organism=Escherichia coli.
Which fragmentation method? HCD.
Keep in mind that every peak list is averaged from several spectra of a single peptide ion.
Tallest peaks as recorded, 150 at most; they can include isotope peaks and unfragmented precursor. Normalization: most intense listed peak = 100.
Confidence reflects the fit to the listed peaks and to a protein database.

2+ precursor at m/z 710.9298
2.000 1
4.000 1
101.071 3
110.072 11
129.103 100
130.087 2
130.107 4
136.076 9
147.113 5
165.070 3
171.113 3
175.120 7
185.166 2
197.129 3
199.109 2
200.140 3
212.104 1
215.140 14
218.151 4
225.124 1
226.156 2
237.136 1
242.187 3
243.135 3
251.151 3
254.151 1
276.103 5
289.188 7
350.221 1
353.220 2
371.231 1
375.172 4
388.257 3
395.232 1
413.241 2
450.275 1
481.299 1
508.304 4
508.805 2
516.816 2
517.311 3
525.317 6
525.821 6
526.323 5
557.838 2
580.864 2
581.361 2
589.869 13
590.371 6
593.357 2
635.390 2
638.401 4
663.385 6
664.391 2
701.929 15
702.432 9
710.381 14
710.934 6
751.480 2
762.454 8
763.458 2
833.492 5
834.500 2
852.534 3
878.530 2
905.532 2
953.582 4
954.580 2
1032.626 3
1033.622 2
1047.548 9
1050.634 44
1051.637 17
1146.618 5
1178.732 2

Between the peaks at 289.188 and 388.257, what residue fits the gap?
The residue matching the gap of 99.069 is valine (V), residue mass 99.068.

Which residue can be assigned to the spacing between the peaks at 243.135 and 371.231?
For a gap of 128.096, the match is lysine (K), with residue mass 128.095.

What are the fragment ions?
- y1, 147.113
- y2, 218.151
- y3, 289.188
- y4, 388.257
- y5, 525.317
- y6, 638.401
- y7, 751.480
- y8, 852.534
- y9, 953.582
- y10, 1050.634
- y11, 1178.732
- y11++, 589.869
- b2, 243.135
- b3, 371.231
- b9++, 517.311
- y1-H2O, 129.103
- y1-NH3, 130.087
- y2-H2O, 200.140
- y10-H2O, 1032.626
- y10-H2O++, 516.816
- y11-H2O++, 580.864
- b2-H2O, 225.124
- b3-H2O, 353.220
- b4-H2O, 450.275
- b8-H2O, 878.530
- b10-H2O++, 557.838
- b11-H2O++, 593.357
- a2, 215.140
- parent-H2O++, 701.929
- parent++, 710.934
- int(VA), 171.113
- int(PT), 199.109
- int(KP), 226.156
- int(HV), 237.136
- int(IK), 242.187
- int(LH), 251.151
- int(LHV), 350.221
- int(PTTI), 413.241
- int(PTTIL), 526.323
- int(PTTILH), 663.385
- imm(H), 110.072
- y1-H2O isotope, 130.107
- y11-H2O++ isotope, 581.361
- y11++ isotope, 590.371
- int(PTTILH) isotope, 664.391
- parent-H2O++ isotope, 702.432
- y9 isotope, 954.580
- y10-H2O isotope, 1033.622
- y10 isotope, 1051.637

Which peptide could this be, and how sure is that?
{"EIKPTTILHVAAK": "confident"}

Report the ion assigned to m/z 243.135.
m/z 243.135 is labelled b2, which refers to the first 2 residues (EI), charge 1+.

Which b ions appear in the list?
b2, b3 and b9.